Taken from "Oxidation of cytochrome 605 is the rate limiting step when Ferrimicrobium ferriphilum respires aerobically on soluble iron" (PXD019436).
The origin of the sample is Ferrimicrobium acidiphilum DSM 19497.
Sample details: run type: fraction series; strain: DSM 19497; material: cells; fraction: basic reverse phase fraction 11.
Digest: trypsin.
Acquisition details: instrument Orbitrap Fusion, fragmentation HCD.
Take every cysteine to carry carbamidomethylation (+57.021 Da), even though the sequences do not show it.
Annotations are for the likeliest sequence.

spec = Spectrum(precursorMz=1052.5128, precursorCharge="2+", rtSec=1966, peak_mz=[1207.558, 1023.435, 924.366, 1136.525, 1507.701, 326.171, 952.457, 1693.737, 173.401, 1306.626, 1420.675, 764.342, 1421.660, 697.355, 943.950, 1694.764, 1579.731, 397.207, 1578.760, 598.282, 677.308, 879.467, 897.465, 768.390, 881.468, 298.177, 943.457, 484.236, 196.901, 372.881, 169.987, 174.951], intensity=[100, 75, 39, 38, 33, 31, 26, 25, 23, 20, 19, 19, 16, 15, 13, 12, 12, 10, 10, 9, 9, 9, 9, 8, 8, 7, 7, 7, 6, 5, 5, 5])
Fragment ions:
677.308,y6
764.342,y7 +S
924.366,y8 +C
1023.435,y9 +V
1136.525,y10 +I
1207.558,y11 +A
1306.626,y12 +V
1420.675,y13 +N
1507.701,y14 +S
1578.760,y15 +A
952.457,y18 2+ +PID
298.177,b3 +SLP
897.465,b9
943.457,y18-H2O 2+
943.950,y18-NH3 2+
879.467,b9-H2O
326.171,PID internal
397.207,PIDA internal
598.282,PIDASN internal
Assignment: SLPIDASNVAIVCSSCGPTR
Reliability: confident
Next best: none found
Modifications: only the fixed ones
Elemental formula: C86H146N26O31S2
Error: +1.0 ppm
Share of listed intensity explained: 77%
Source protein: Large ribosomal subunit protein uL24 (rplX, A0A0D8FWT7)
Protein positions: 60-79
Taxon: Ferrimicrobium acidiphilum
Precursor neutral mass: 2103.011 Da
Order not shown by the fragments: S1-L2, I4-D5, S15-R20